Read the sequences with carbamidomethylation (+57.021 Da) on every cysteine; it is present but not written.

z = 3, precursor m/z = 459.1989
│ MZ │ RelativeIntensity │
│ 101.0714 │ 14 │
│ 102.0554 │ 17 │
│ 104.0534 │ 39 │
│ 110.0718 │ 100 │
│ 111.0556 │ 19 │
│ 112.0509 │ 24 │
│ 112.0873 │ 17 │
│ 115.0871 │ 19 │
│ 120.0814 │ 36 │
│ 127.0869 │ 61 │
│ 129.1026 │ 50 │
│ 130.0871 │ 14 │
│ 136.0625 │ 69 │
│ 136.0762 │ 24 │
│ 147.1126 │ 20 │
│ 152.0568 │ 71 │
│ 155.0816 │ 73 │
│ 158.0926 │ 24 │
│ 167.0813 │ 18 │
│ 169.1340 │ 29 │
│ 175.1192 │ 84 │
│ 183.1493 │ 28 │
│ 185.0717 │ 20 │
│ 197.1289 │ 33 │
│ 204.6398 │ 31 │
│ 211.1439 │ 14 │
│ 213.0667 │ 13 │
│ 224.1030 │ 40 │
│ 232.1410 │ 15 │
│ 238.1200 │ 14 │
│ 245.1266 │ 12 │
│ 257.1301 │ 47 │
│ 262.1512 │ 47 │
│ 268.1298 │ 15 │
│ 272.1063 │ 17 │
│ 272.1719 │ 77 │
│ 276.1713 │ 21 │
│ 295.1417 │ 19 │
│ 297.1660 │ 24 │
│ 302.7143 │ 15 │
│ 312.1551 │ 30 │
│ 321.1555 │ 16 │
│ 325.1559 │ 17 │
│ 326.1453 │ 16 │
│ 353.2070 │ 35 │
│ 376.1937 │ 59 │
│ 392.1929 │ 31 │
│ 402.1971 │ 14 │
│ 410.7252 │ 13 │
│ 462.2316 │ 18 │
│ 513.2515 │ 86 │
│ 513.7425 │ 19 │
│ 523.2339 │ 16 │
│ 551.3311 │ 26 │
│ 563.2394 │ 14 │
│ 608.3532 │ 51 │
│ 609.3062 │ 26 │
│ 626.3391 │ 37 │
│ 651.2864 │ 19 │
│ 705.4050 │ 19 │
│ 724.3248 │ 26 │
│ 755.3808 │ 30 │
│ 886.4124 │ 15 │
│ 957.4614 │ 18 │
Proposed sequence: PGPS[Phospho]AMEIHNSR [99%]
Calculated mass: 1374.5751 Da | Precursor error: -0.2 ppm | Explained intensity: 44% | Residues whose order the peaks leave open: P1-G2, P3-S4
Ion assignments:
m/z 110.0718: immonium H
m/z 513.2515: y_4
m/z 175.1192: y_1
m/z 155.0816: b_2
m/z 127.0869: a_2
m/z 376.1937: y_3
m/z 257.1301: y_4^2+
m/z 262.1512: y_2
m/z 104.0534: immonium M
m/z 626.3391: y_5
m/z 392.1929: b_5-H3PO4
m/z 755.3808: y_6
m/z 609.3062: y_5-NH3
m/z 158.0926: y_1-NH3
m/z 513.7425: y_9-H3PO4^2+
m/z 957.4614: y_8
m/z 102.0554: immonium E
m/z 112.0873: immonium R-NH3
m/z 321.1555: b_4-H3PO4
m/z 523.2339: b_6-H3PO4
m/z 886.4124: y_7
m/z 245.1266: y_2-NH3

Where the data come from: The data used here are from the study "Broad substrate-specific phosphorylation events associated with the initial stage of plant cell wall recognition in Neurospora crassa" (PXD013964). The sample analysed here came from Neurospora crassa. Experimental condition: strain: FGSC 2489; genotype: wild type; medium: Vogel's salts, pre-grown on 2% sucrose; treatment: D-xylose; dose: 2 mM; time: 2 minute; extract: IMAC phosphopeptide enrichment. The spectra were recorded on Q Exactive.